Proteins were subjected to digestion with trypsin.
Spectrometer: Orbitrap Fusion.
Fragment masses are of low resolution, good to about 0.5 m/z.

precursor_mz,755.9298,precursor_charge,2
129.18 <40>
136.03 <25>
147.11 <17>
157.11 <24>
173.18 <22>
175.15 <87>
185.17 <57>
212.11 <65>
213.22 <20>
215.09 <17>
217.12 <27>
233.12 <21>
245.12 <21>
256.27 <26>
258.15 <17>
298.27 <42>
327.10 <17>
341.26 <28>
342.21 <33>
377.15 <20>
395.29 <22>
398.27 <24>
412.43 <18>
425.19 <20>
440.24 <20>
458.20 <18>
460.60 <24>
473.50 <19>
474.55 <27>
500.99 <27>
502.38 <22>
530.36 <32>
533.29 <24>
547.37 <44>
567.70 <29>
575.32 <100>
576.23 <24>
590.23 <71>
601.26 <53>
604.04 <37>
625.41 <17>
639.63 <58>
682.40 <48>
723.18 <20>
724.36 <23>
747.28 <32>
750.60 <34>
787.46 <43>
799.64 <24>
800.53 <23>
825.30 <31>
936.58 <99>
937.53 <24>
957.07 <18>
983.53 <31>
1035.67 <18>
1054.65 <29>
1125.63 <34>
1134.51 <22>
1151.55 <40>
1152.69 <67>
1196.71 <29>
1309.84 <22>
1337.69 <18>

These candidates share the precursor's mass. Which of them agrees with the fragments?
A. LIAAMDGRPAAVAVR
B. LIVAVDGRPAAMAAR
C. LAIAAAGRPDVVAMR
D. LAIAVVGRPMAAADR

Choice C (LAIAAAGRPDVVAMR). b and y ion matches: 3 for A, 3 for B, 13 for C and 5 for D.

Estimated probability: 99%
Fragment ions: y1 +R = 175.15; y3 +AM = 377.15; y5 +VV = 575.32; y7 +PD = 787.46; y9++ +GR = 500.99; b2 +LA = 185.17; b3 +I = 298.27; b5 +AA = 440.24; b8 +AGR = 724.36; b10 +PD = 936.58; b11 +V = 1035.67; y4-H2O = 458.20; y10-NH3 = 1054.65; y12-NH3 = 1196.71; y13-NH3 = 1309.84; a4 = 341.26; a5 = 412.43; y1-H2O or a2 = 157.11; precursor-H2O++ = 747.28; y5 isotope = 576.23; b10 isotope = 937.53